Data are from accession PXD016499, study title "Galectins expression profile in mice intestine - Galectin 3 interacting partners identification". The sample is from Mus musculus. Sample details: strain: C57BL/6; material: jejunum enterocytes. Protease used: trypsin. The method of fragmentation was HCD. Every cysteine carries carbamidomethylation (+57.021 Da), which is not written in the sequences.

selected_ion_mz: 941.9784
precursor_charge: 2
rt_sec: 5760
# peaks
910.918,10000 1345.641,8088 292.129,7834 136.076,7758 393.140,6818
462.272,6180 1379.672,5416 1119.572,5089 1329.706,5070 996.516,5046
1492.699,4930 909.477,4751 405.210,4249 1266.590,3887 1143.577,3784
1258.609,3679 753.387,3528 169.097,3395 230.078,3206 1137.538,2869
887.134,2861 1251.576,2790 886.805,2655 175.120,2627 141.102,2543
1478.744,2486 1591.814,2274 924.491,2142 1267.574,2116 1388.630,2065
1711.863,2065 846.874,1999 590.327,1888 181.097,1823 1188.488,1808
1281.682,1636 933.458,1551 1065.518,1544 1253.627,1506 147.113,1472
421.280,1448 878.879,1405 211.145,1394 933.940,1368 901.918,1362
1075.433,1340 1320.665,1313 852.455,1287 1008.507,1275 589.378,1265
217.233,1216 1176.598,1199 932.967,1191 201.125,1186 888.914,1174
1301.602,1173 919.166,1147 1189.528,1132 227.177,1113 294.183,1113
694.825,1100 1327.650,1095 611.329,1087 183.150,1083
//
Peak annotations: 136.076 -> Y immonium | 175.120 -> y1 | 292.129 -> b2 | 405.210 -> b3 | 932.967 -> precursor-H2O^2 | 933.458 -> precursor-NH3^2 | 1008.507 -> y8 | 1137.538 -> y9 | 1266.590 -> y10 | 1379.672 -> y11 | 1478.744 -> y12 | 1591.814 -> y13
Best candidate: YQLVLEEDETIEFVR
Confidence: 0.99
PTMs: none; Molecular formula: C85H131N19O29; Theoretical neutral mass: 1881.9360 Da; Mass error: +3.3 ppm; Share of listed intensity explained: 25%; Bond coverage: 7 of 14; Measured neutral mass: 1881.942 Da; Residues the ladder does not order: Y1-Q2, D8-V14